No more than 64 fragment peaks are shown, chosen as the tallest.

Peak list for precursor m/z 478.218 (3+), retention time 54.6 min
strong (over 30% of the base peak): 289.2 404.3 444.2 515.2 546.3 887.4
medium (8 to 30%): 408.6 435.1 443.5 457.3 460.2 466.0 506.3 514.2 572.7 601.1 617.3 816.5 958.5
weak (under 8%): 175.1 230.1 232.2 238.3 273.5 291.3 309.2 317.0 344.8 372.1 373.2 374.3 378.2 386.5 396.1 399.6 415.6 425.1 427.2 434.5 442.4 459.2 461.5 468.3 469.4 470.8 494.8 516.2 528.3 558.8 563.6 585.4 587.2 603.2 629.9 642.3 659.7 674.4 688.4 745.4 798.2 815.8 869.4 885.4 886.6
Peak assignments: 289.2 (y3); 404.3 (y4); 515.2 (b14^2+); 444.2 (b12^2+); 546.3 (y6); 887.4 (b12); 816.5 (b11); 408.6 (b11^2+); 435.1 (b12-H2O^2+); 617.3 (y7); 572.7 (b15^2+); 514.2 (b7-H2O); 457.3 (y5-H2O); 506.3 (b14-H2O^2+); 958.5 (b13); 674.4 (b9); 232.2 (y2); 869.4 (b12-H2O); 427.2 (b6-H2O); 745.4 (b10); 175.1 (y1); 230.1 (b3); 629.9 (b17^2+); 494.8 (y12^2+)
Match: GGDSGASAAAAAAADGGR (99%)
Modifications: none; Molecular formula: C54H89N21O25; Monoisotopic mass: 1431.6338 Da; Cleavages seen: 11 of 17; Source protein: Major ampullate spidroin 3B variant 3 (MaSp3B3, A0A8X6WIM3); Order taken from the database: G1-D3, S4-A6, S7-A9

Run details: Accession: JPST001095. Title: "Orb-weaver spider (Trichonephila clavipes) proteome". The sample was sourced from Trichonephila clavipes. Conditions of this sample: material: dragline silk. The digesting enzyme was trypsin. Acquisition was done on LTQ Orbitrap. The fragment scans are low resolution (about ±0.5 m/z).